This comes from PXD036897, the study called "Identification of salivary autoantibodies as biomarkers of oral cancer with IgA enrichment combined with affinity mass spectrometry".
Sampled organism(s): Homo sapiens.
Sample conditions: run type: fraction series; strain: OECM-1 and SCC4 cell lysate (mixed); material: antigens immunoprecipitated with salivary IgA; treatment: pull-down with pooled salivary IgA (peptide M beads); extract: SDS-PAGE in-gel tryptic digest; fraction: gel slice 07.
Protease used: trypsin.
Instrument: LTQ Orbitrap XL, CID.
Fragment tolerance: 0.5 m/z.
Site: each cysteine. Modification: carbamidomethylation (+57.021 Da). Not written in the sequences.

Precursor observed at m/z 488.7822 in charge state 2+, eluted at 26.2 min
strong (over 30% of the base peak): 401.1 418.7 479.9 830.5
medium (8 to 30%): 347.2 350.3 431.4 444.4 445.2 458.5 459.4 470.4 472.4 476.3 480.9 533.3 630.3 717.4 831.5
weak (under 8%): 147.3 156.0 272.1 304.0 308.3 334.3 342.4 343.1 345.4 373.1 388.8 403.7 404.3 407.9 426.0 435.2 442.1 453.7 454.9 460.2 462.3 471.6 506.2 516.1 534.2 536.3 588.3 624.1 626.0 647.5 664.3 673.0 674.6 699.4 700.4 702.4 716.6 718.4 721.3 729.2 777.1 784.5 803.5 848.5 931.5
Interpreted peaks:
  147.3 y1
  347.2 y3
  444.4 y4
  721.3 y6
  533.3 b4
  630.3 b5
  717.4 b6
  830.5 b7
  401.1 b3-H2O
  699.4 b6-H2O
  479.9 parent-H2O^2+
  534.2 b4 M+1
  718.4 b6 M+1
  831.5 b7 M+1
Assignment: VRYNPSLK
Estimated probability: 98%
Formula: C44H73N13O12; Matched intensity: 49%; Residues whose order the peaks leave open: V1-R2, Y3-N4